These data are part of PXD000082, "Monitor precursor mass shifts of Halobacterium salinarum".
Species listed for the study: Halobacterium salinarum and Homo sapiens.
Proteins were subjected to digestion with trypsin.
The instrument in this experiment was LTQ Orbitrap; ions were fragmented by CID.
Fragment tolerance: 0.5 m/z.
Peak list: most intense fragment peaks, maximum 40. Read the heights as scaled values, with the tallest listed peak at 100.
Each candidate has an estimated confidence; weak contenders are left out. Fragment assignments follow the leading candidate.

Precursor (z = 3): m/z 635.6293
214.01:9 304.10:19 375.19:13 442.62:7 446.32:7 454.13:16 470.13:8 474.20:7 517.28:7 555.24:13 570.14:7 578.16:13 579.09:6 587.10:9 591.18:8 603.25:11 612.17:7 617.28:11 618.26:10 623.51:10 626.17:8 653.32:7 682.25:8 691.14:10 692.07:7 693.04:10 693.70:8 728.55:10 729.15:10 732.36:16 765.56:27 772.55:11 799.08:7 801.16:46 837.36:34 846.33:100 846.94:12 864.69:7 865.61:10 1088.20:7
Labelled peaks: 304.10 [y2], 375.19 [y3], 474.20 [y4], 603.25 [y5], 732.36 [y6], 612.17 [y11^2], 846.33 [y15^2], 214.01 [b2], 682.25 [b6], 587.10 [b11^2], 801.16 [b15^2], 837.36 [y15-H2O^2], 578.16 [b11-H2O^2]
Best candidate: NVPELEMGMTAEEVAER
Probability: 90%
Lower-ranked matches: none close
Elemental formula: C78H129N21O30S2
Calculated mass: 1903.8656 Da
Explained intensity: 53%
Cleavages seen: 7 of 16
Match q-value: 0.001
Termini: one end was not made by the enzyme